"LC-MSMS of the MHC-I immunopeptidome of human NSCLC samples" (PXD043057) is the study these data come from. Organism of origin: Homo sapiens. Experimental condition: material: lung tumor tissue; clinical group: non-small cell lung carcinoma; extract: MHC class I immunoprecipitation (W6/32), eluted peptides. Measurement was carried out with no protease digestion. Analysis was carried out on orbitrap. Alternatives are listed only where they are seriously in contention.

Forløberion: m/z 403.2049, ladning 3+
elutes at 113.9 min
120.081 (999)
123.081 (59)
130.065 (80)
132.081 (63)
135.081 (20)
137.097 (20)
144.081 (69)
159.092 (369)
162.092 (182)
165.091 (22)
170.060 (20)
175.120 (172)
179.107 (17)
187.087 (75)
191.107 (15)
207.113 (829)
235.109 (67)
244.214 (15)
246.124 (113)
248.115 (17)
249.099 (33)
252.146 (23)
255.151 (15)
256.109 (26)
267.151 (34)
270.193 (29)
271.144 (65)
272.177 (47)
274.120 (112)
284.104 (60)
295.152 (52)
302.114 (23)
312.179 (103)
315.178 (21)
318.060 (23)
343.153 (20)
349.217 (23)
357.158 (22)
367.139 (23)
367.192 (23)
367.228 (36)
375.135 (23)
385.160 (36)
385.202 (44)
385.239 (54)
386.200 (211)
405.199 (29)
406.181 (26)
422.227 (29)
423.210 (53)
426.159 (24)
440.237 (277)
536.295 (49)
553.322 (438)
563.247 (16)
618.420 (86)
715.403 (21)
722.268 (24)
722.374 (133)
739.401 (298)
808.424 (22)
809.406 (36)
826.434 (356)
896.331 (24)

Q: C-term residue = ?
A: Arginine, written R.

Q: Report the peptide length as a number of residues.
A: Residues: 9.

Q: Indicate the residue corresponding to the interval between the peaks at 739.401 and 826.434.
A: The interval measures 87.033 and matches serine (S), residue mass 87.032.

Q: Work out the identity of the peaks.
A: 175.12 -> y1, 312.18 -> y2, 440.24 -> y3, 553.32 -> y4, 739.40 -> y5, 826.43 -> y6, 235.11 -> b2, 295.15 -> y2-NH3, 422.23 -> y3-H2O, 423.21 -> y3-NH3, 536.30 -> y4-NH3, 722.37 -> y5-NH3, 808.42 -> y6-H2O, 809.41 -> y6-NH3, 207.11 -> a2, 246.12 -> int SW-CO, 256.11 -> int SW-H2O, 274.12 -> int SW, 120.08 -> imm(F), 159.09 -> imm(W)

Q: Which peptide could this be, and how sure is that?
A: {"SFFSWIQHR": 0.99}